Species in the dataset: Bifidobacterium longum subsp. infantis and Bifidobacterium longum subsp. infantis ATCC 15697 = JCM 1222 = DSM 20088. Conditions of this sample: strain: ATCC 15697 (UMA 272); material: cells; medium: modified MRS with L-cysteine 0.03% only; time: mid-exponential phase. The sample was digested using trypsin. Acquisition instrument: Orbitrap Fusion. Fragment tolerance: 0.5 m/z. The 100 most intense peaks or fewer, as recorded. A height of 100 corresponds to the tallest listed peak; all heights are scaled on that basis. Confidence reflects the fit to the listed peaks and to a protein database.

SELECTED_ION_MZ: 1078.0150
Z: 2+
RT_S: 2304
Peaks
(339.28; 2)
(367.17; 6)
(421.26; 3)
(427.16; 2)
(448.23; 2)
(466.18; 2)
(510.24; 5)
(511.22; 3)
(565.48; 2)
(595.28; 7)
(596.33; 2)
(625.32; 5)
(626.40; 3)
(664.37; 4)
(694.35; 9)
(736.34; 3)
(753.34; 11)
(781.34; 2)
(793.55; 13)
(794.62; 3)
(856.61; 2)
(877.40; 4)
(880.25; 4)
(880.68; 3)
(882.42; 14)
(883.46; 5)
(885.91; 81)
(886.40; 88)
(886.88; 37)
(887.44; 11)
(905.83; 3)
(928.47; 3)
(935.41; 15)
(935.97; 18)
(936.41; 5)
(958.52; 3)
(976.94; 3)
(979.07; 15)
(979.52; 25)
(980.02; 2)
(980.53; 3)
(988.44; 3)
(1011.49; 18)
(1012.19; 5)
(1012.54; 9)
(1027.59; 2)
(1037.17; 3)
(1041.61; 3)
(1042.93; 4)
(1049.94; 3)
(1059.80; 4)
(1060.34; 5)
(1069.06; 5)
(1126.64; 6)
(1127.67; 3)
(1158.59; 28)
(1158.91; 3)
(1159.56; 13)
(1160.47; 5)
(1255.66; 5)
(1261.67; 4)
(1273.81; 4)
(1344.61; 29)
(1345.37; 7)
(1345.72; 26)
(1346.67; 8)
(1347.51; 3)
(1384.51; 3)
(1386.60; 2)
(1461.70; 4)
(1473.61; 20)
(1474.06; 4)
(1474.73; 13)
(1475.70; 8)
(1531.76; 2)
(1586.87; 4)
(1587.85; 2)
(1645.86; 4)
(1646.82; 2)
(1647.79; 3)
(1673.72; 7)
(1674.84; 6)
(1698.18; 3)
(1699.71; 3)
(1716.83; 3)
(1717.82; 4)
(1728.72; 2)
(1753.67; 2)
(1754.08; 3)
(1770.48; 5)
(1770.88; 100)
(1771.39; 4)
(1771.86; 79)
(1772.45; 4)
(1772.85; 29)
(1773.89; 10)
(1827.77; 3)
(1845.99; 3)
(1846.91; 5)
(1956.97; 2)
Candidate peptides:
- VVSVPSLEWFEEQDAEYK (secure, 99%)
Modifications: none
Theoretical neutral mass: 2154.0157 Da
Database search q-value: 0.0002
Protein's organism: Bifidobacterium longum
Stretches of unproven order: Y17-K18
Assignments: [(367.17, "b4-H2O"), (421.26, "y3-H2O"), (510.24, "y4"), (625.32, "y5"), (736.34, "y6-NH3"), (753.34, "y6"), (793.55, "b8-H2O"), (794.62, "b8-H2O 13C"), (882.42, "y7"), (883.46, "y7 13C"), (886.40, "y14++"), (935.41, "y15++"), (979.07, "y16++"), (979.52, "b9-H2O"), (1011.49, "y8"), (1069.06, "parent-H2O++"), (1126.64, "b10-H2O"), (1127.67, "b10-H2O 13C"), (1158.59, "y9"), (1255.66, "b11-H2O"), (1273.81, "b11"), (1344.61, "y10"), (1473.61, "y11"), (1586.87, "y12"), (1587.85, "y12 13C"), (1645.86, "b14"), (1646.82, "b14 13C"), (1673.72, "y13"), (1674.84, "y13 13C"), (1716.83, "b15"), (1717.82, "b15 13C"), (1770.88, "y14"), (1845.99, "b16"), (1956.97, "y16")]